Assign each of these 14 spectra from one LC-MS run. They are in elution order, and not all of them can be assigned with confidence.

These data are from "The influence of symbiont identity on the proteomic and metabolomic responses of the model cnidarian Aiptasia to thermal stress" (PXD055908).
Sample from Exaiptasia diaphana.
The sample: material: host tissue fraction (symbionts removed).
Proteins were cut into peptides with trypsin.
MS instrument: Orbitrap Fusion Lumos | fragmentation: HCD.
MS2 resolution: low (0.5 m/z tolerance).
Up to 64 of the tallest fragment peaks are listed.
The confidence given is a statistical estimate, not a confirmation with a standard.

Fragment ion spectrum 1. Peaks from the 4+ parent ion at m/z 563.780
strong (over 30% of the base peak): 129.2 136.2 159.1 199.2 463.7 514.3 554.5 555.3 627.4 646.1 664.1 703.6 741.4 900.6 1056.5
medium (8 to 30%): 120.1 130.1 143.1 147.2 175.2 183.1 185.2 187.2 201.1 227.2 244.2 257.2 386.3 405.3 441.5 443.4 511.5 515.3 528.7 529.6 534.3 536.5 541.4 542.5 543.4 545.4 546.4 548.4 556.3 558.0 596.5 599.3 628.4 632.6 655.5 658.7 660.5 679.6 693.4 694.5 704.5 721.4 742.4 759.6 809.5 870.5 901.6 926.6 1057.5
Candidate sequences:
1) [Carbamidomethyl]-RGDQLLSVNGVSVEGENHER, 0.70
Peak assignments: y1 +R 175.2 | y4 +NHE 555.3 | y6 +GE 741.4 | y9 +SVE 1056.5 | y9^2 528.7 | y12^2 +NGV 664.1 | b2^2 +[Carbamidomethyl]-RG 136.2 | b3 +D 386.3 | b4 +Q 514.3 | b5 +L 627.4 | b8 +LSV 926.6 | b8^2 463.7 | b7-H2O 809.5 | b4 13C 515.3 | b5 13C 628.4 | y6 13C 742.4 | y9 13C 1057.5

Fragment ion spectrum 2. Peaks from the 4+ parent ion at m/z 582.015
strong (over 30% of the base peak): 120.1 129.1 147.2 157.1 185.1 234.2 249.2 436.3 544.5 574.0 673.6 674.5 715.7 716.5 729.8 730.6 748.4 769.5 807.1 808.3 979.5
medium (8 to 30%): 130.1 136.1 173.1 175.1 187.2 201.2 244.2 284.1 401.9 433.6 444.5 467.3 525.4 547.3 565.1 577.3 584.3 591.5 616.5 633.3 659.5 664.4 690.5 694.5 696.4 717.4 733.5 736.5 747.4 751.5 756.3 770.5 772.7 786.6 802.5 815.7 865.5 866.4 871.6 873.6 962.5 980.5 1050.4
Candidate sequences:
1) FRYPC[Carbamidomethyl]EGPSHGGLPGEFSDSK isolated at M+1, 0.99
Monoisotopic mass: 2323.0328 Da
Protein: RHD domain-containing protein (A0A913YAJ5)
Residues: 58-78
Peak assignments: y1 +K 147.2 | y2 +S 234.2 | y3^2 +D 175.1 | y4 +S 436.3 | y7 +GEF 769.5 | y8 +P 866.4 | y9 +L 979.5 | y13^2 659.5 | y15^2 +GP 736.5 | b3 +FRY 467.3 | b10^2 616.5 | b12^2 +GG 673.6 | b13^2 +L 729.8 | b15^2 +PG 807.1 | b16^2 +E 871.6 | y1-H2O 129.1 | y9-NH3 962.5 | b12-H2O^2 664.4 | a5 696.4 | y11^2 or b4-NH3 547.3 | parent-H2O^4 577.3 | Imm-F 120.1 | Imm-Y 136.1 | y9 13C 980.5

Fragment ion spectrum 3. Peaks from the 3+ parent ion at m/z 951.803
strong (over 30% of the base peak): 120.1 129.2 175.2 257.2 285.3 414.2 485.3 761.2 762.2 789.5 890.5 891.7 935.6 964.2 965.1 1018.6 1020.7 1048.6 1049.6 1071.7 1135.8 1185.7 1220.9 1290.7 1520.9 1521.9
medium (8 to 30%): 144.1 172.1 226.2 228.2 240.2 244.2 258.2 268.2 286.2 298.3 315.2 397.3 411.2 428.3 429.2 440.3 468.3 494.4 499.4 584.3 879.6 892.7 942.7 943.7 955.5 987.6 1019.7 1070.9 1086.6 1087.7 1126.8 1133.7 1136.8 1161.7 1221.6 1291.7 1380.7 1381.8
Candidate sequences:
1) [Carbamidomethyl]-NLEAVETLGSTSTIC[Carbamidomethyl]SDKTGTLTQNR, 0.85
Monoisotopic mass: 2852.3822 Da
Peak assignments: y1 +R 175.2 | y7 789.5 | y8 +T 890.5 | y9 +K 1018.6 | y10 +D 1133.7 | y12 +C[Carbamidomethyl]S 1380.7 | y17^2 935.6 | y18^2 +G 964.2 | y19^2 +L 1020.7 | y20^2 +T 1070.9 | y21^2 +E 1135.8 | y23^2 +AV 1220.9 | b1 +[Carbamidomethyl]-N 172.1 | b2 +L 285.3 | b3 +E 414.2 | b4 +A 485.3 | b5 +V 584.3 | y21-H2O^2 1126.8 | b2-NH3 268.2 | b3-NH3 397.3 | b4-NH3 468.3 | a1 144.1 | a2 257.2 | y9 13C 1019.7 | y12 13C 1381.8

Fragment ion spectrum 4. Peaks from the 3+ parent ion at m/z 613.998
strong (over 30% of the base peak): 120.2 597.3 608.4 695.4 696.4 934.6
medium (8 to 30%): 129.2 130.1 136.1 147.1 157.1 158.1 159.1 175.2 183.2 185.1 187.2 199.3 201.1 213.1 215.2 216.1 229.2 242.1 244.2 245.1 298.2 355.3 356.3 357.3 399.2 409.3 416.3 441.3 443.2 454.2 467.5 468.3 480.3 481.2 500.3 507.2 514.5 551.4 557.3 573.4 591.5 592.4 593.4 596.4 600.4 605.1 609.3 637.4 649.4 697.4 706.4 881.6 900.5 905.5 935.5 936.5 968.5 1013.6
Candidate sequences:
1) VEILHNIDPISGAAAYR isolated at M+1, 0.99
Monoisotopic mass: 1837.9686 Da
Protein: Sulfatase N-terminal domain-containing protein (A0A913XM54)
Residues: 365-381
Peak assignments: y1 +R 175.2 | y3 +AY 409.3 | y4 +A 480.3 | y5 +A 551.4 | y6 +G 608.4 | y7 +S 695.4 | y9 +PI 905.5 | b2 +VE 229.2 | b5 +ILH 592.4 | b6 +N 706.4 | b8 +ID 934.6 | y1-H2O 157.1 | b9-H2O 1013.6 | a2 201.1 | Imm-Y 136.1 | y4 13C 481.2 | y7 13C 696.4 | b8 13C 935.5

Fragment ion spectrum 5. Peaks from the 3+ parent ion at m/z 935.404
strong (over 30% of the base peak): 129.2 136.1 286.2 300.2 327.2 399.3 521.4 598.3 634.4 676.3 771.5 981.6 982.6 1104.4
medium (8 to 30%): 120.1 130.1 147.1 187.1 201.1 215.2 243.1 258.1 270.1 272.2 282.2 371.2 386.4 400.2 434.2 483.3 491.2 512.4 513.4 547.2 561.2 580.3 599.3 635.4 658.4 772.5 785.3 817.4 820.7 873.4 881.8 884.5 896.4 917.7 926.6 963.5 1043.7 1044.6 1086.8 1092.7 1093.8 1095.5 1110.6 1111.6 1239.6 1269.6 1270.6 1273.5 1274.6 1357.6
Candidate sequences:
1) C[Pyro-carbamidomethyl]KGPGDPSNFDDYEEEPLHISGTEK, 0.70
Peak assignments: y1 +K 147.1 | y4 +GTE 434.2 | y5 +S 521.4 | y6 +I 634.4 | y7 +H 771.5 | y7^2 386.4 | y8 +L 884.5 | y9 +P 981.6 | y10 +E 1110.6 | y11 +E 1239.6 | y15^2 881.8 | y19^2 1104.4 | b2 +C[Pyro-carbamidomethyl]K 272.2 | b5 +GPG 483.3 | b6 +D 598.3 | b9 +PSN 896.4 | b12 +FDD 1273.5 | y1-H2O 129.2 | Imm-F 120.1 | Imm-Y 136.1 | b6 13C 599.3 | y6 13C 635.4 | y7 13C 772.5 | y9 13C 982.6 | b12 13C 1274.6

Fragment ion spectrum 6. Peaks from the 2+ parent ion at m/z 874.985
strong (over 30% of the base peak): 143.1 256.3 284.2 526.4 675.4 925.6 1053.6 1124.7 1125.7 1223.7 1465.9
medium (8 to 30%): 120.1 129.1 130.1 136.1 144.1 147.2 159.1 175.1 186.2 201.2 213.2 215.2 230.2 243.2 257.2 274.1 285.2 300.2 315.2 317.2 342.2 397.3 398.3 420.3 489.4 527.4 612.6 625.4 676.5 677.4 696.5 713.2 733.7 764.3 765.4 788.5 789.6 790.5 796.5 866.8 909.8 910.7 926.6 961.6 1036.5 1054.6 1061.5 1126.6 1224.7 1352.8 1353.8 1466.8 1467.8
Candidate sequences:
1) [Carbamidomethyl]-LILEVAQHLGENTVR, 0.85
Monoisotopic mass: 1747.9581 Da
Protein: ATP synthase subunit beta (A0A913WY50)
Residues: 107-121
Peak assignments: y1 +R 175.1 | y2 +V 274.1 | y4 +NT 489.4 | y6 +GE 675.4 | y7 +L 788.5 | y8 +H 925.6 | y9 +Q 1053.6 | y10 +A 1124.7 | y11 +V 1223.7 | y11^2 612.6 | y12 +E 1352.8 | y13 +L 1465.9 | y13^2 733.7 | b2 +[Carbamidomethyl]-LI 284.2 | b3 +L 397.3 | b4 +E 526.4 | b5 +V 625.4 | b6 +A 696.5 | b8 +QH 961.6 | a1 143.1 | a2 or y2-H2O 256.3 | b3 13C 398.3 | y6 13C 676.5 | y7 13C 789.6 | y8 13C 926.6 | y9 13C 1054.6 | y10 13C 1125.7 | y11 13C 1224.7 | y12 13C 1353.8 | y13 13C 1466.8

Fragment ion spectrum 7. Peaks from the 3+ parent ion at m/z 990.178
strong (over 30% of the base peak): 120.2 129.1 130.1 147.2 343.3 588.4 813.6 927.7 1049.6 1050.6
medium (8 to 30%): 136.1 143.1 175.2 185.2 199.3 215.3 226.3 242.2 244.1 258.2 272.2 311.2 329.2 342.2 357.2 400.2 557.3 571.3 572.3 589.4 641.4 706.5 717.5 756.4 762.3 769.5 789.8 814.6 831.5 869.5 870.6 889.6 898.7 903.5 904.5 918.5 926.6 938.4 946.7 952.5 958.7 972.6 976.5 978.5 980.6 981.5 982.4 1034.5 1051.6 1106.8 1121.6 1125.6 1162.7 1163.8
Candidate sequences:
1) IKDAGGVDLFVGGIGPDGHIAFNEPGSSLK isolated at M+1, 0.99
Monoisotopic mass: 2966.5138 Da
Protein: Glucosamine-6-phosphate isomerase (A0A913XXM3)
Residues: 125-154
Peak assignments: y1 +K 147.2 | y6 588.4 | y7 +E 717.5 | y8 +N 831.5 | y9 +F 978.5 | y10 +A 1049.6 | y11 +I 1162.7 | y16^2 813.6 | y18^2 +GI 898.7 | y20^2 +VG 976.5 | y22^2 +LF 1106.8 | y29^3 952.5 | b2 +IK 242.2 | b3 +D 357.2 | b7 641.4 | b8 +D 756.4 | b9 +L 869.5 | y1-H2O 129.1 | y6-NH3 571.3 | y18-H2O^2 889.6 | a3 or y3-H2O 329.2 | b19^2 or b28^3 903.5 | Imm-F 120.2 | y6 13C 589.4 | y10 13C 1050.6 | y11 13C 1163.8

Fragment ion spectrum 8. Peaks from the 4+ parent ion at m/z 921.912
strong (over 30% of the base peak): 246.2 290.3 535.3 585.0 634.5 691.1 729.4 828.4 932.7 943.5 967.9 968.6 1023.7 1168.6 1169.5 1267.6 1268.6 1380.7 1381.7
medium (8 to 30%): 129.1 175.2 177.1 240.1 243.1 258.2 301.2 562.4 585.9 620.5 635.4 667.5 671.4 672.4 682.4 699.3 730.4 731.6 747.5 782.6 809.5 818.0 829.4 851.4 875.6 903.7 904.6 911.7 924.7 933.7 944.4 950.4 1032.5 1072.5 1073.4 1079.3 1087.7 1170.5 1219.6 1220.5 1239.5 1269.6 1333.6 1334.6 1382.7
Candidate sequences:
1) FLDEH[Carbamidomethyl]PGGEEVLLEQAGGDATENFEDVGHSSDAR, 0.30
2) [Carbamidomethyl]-FLDEHPGGEEVLLEQAGGDATENFEDVGHSSDAR, 0.15
3) FLDE[Carbamidomethyl]HPGGEEVLLEQAGGDATENFEDVGHSSDAR, 0.10
4) FLD[Carbamidomethyl]EHPGGEEVLLEQAGGDATENFEDVGHSSDAR, 0.05
Same sequence; the site is what is uncertain.
Peak assignments for the first candidate: y1 +R 175.2 | y2 +A 246.2 | y5 +SSD 535.3 | y6 +H 672.4 | y7 +G 729.4 | y8 +V 828.4 | y9 +D 943.5 | y10 +E 1072.5 | y11 +F 1219.6 | y12 +N 1333.6 | y12^2 667.5 | y14^2 +TE 782.6 | y15^2 +A 818.0 | y16^2 +D 875.6 | y18^2 +GG 932.7 | y19^2 +A 967.9 | b5 699.3 | b10 1168.6 | b10^2 585.0 | b11 +V 1267.6 | b11^2 634.5 | b12 +L 1380.7 | b12^2 691.1 | b13^2 +L 747.5 | b16^2 +EQA 911.7 | b18^2 +GG 968.6 | y21-H2O^2 1087.7 | b2-H2O 243.1 | a5 671.4 | y7 13C 730.4 | y8 13C 829.4 | y9 13C 944.4 | y10 13C 1073.4 | b10 13C 1169.5 | y11 13C 1220.5 | b11 13C 1268.6 | y12 13C 1334.6 | b12 13C 1381.7

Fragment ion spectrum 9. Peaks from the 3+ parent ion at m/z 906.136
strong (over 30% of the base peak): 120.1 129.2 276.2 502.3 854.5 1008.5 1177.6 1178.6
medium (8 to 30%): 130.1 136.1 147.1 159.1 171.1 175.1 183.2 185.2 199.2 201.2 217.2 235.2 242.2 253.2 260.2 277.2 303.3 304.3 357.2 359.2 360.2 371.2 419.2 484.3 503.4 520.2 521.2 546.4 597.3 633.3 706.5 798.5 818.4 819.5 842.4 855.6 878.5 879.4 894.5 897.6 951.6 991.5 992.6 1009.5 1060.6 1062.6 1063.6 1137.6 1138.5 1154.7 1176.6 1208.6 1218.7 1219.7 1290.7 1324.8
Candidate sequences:
1) LAVEALPNKLESEIAEGGSNFSVGQR isolated at M+1, 0.99
Monoisotopic mass: 2714.3875 Da
Protein: Uncharacterized protein (A0A913X0Z1)
Residues: 971-996
Peak assignments: y1 +R 175.1 | y2 +Q 303.3 | y3 +G 360.2 | y5 +SV 546.4 | y8 +SNF 894.5 | y9 +G 951.6 | y10 +G 1008.5 | y11 +E 1137.6 | y12 +A 1208.6 | b2 +LA 185.2 | b5 +VEA 484.3 | b6 +L 597.3 | b16^2 854.5 | y10-NH3 991.5 | Imm-F 120.1 | y10 13C 1009.5

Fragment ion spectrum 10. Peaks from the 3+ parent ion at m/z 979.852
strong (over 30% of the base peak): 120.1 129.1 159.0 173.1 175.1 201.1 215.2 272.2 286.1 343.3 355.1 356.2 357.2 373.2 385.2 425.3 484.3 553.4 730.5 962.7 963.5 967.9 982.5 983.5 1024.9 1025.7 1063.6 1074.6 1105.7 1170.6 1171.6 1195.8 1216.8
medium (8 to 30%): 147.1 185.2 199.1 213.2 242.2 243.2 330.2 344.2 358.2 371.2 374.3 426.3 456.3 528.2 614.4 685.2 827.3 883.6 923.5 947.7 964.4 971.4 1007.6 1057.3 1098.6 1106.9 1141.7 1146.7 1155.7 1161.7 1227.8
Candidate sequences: not identified

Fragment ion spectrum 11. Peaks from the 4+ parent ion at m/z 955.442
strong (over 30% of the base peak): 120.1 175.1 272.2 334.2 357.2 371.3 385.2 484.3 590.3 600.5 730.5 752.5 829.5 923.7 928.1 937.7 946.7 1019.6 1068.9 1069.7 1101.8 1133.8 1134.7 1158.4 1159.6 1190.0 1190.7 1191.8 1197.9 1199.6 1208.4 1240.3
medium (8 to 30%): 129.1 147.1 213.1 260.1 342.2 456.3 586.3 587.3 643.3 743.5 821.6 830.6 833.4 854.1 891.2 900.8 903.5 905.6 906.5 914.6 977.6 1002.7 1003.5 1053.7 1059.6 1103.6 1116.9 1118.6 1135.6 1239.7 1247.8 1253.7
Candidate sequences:
1) IM[Oxidation]RPTDVPDTGLLC[Carbamidomethyl]DLLWSDPDKDTNGWGENDR isolated at M+1, 0.95
Monoisotopic mass: 3816.7360 Da
Protein: Serine/threonine-protein phosphatase (A0A913XJA3)
Residues: 187-219
Peak assignments: y1 +R 175.1 | y5 590.3 | y7 +GW 833.4 | y13^2 752.5 | y16^2 +WSD 946.7 | y18^2 +LL 1059.6 | y19^2 +D 1116.9 | y21^2 +LC[Carbamidomethyl] 1253.7 | b6 730.5 | b7 +V 829.5 | b11 1199.6 | b11^2 600.5 | b20^2 1158.4 | b7 13C 830.6

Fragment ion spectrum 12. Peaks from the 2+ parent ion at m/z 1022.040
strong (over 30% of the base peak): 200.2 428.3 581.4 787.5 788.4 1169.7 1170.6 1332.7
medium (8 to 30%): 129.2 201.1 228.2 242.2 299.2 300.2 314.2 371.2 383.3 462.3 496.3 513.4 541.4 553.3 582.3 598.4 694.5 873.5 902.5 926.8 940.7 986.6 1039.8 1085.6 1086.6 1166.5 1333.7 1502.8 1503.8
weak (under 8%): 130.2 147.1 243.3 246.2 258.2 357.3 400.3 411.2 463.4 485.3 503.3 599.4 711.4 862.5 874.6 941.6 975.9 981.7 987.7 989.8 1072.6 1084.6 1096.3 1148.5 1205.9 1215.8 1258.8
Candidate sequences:
1) [Carbamidomethyl]-GIAELGIYPAVDPLDSISR, 0.70
Peak assignments: y4 462.3 | y7 +PLD 787.5 | y8 +D 902.5 | y10 +AV 1072.6 | y11 +P 1169.7 | y12 +Y 1332.7 | y14 +GI 1502.8 | b2 +[Carbamidomethyl]-GI 228.2 | b3 +A 299.2 | b4 +E 428.3 | b5 +L 541.4 | b6 +G 598.4 | b7 +I 711.4 | y3-H2O 357.3 | b4-NH3 411.2 | a2 200.2 | a4 400.3 | a5 513.4 | y4 13C 463.4 | b6 13C 599.4 | y7 13C 788.4 | y11 13C 1170.6 | y12 13C 1333.7 | y14 13C 1503.8

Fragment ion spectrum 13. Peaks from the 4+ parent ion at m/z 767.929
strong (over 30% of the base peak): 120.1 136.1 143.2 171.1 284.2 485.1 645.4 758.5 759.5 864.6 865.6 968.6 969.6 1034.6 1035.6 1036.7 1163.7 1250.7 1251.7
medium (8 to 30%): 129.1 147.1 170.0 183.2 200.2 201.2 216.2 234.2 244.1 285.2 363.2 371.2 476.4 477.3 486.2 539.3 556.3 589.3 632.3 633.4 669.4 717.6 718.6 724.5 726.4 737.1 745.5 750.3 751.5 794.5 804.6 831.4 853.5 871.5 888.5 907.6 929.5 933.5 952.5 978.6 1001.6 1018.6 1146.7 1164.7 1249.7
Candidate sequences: no reliable match

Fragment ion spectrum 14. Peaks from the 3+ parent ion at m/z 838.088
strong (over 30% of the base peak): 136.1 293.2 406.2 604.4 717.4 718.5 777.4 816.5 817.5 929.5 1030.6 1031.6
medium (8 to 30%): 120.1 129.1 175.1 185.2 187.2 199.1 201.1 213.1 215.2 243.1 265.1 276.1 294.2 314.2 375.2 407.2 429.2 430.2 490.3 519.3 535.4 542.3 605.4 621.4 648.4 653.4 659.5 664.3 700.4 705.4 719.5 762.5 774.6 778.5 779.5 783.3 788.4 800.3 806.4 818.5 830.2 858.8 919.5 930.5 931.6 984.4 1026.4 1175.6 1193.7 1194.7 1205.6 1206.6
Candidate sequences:
1) YEIIEEPDTDLYTLVINDVTR isolated at M+1, 0.99
Monoisotopic mass: 2510.2428 Da
Protein: non-specific serine/threonine protein kinase (A0A913YCT5)
Residues: 8329-8349
Peak assignments: y1 +R 175.1 | y2 +T 276.1 | y3 +V 375.2 | y4 +D 490.3 | y5 +N 604.4 | y6 +I 717.4 | y7 +V 816.5 | y8 +L 929.5 | y9 +T 1030.6 | y10 +Y 1193.7 | b2 +YE 293.2 | b3 +I 406.2 | b4 +I 519.3 | b5 +E 648.4 | b6 +E 777.4 | b10 1205.6 | y6-NH3 700.4 | a2 265.1 | Imm-Y 136.1 | b3 13C 407.2 | y5 13C 605.4 | y6 13C 718.5 | b6 13C 778.5 | y7 13C 817.5 | y8 13C 930.5 | y9 13C 1031.6 | y10 13C 1194.7 | b10 13C 1206.6